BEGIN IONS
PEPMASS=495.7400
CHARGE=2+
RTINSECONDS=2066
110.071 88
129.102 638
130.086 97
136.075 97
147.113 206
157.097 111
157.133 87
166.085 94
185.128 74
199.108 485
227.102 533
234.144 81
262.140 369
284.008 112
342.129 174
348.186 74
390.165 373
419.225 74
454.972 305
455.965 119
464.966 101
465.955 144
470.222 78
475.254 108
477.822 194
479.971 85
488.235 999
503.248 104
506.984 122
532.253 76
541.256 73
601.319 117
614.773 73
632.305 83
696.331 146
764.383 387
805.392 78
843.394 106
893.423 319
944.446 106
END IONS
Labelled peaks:
mz,ion
488.235,y4+
129.102,y1-H2O+
227.102,b2+
199.108,a2+
764.383,y6+
390.165,b3+
262.140,y2+
893.423,y7+
147.113,y1+
342.129,int. PED
601.319,y5+
475.254,a4+
503.248,b4+
130.086,y1-NH3+
136.075,Imm-Y
470.222,y4-H2O+
Rank 1: PEYLPEDK
Confidence: probable, 90%
Calculated monoisotopic mass: 989.4706 Da; Error: -5.2 ppm; Backbone bonds with an ion: 6 of 7; Observed mass: 989.465 Da

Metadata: The sample was taken from Homo sapiens. The experiment used HCD for fragmentation.